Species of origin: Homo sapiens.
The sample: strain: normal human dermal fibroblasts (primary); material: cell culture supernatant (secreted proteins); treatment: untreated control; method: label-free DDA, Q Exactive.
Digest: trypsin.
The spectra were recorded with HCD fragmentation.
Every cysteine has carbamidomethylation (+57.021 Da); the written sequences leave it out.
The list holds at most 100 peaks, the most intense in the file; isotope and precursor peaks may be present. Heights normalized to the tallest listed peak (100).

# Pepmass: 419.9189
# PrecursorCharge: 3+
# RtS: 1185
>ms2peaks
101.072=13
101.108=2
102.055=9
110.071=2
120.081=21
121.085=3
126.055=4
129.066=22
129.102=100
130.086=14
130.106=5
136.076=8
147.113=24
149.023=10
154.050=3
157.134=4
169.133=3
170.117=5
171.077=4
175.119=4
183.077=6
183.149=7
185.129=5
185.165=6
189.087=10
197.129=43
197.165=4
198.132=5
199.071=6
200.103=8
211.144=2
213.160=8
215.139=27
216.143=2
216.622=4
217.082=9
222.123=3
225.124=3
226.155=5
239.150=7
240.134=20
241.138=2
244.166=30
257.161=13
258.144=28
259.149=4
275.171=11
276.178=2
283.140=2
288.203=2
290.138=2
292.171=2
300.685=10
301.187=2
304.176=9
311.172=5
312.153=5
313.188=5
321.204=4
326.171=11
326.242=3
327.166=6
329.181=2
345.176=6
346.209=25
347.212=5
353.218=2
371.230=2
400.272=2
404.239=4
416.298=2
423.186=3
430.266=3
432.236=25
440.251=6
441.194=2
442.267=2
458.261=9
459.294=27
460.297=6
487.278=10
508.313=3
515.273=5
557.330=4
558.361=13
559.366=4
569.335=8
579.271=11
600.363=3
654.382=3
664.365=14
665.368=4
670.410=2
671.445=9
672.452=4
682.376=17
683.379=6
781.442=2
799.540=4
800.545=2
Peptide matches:
  EISEKLVLAQK [99%]
Modifications: none | Formula: C56H100N14O18 | Bond coverage: 8 of 10 | Source protein: Laminin subunit alpha-4 (LAMA4, Q16363) | Protein positions: 415-425 | Organism: Homo sapiens | Neutral mass: 1256.735 Da | Order taken from the database: E1-I2, S3-E4
Labelled peaks:
imm. Q	101.072
imm. K	101.108
a1	102.055
y1-H2O	129.102
y1-NH3	130.086
y1-H2O isotope	130.106
y1	147.113
a2	215.139
a2 isotope	216.143
b2-H2O	225.124
y2-H2O	257.161
y2-NH3	258.144
y2-NH3 isotope	259.149
y2	275.171
b3-H2O	312.153
internal LAQ	313.188
internal LVL	326.242
internal SEK-H2O	327.166
y3-NH3	329.181
internal SEK	345.176
y3	346.209
y3 isotope	347.212
internal EKL-H2O	353.218
internal EKL	371.230
y7 2+	400.272
b4-H2O	441.194
y4-NH3	442.267
internal ISEK	458.261
y4	459.294
y4 isotope	460.297
y9 2+	508.313
y5	558.361
y5 isotope	559.366
y6	671.445
y6 isotope	672.452
b6-H2O	682.376
b6-H2O isotope	683.379
b7-H2O	781.442
y7	799.540
y7 isotope	800.545